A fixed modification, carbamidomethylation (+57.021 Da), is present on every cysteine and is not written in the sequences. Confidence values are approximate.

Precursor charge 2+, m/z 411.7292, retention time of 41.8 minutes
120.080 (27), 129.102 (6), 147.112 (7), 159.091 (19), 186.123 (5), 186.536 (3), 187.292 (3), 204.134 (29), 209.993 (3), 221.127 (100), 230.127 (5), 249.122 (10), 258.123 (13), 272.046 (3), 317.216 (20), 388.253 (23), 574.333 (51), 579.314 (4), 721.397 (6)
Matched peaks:
147.11 → y1 +K
204.13 → y2 +G
317.22 → y3 +L
388.25 → y4 +A
574.33 → y5 +W
721.40 → y6 +F
249.12 → b2 +TF
129.10 → y1-H2O
186.12 → y2-H2O
221.13 → a2
230.13 → internal-WA-CO
258.12 → internal-WA
120.08 → imm. F
159.09 → imm. W
Plausible peptides:
1. TFWALGK | 0.99
Modified residues: none; Monoisotopic mass: 821.4436 Da; Error: +0.3 ppm; Matched intensity: 95%; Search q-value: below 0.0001; Species: Caenorhabditis elegans; Measured neutral mass: 821.444 Da

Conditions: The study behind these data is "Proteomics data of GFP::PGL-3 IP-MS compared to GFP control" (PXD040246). The sample is from Caenorhabditis elegans. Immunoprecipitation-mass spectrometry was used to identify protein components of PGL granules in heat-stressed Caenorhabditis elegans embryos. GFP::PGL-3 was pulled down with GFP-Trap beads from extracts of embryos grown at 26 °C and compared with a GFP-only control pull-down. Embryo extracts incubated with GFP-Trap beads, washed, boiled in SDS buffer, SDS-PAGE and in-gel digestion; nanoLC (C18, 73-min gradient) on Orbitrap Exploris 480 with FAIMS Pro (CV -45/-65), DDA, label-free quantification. The sample: material: embryos; treatment: heat stress (26 °C); extract: GFP-Trap immunoprecipitation. Protease for the digest: trypsin. For these measurements the instrument was Orbitrap Exploris 480 and fragmentation was done by HCD.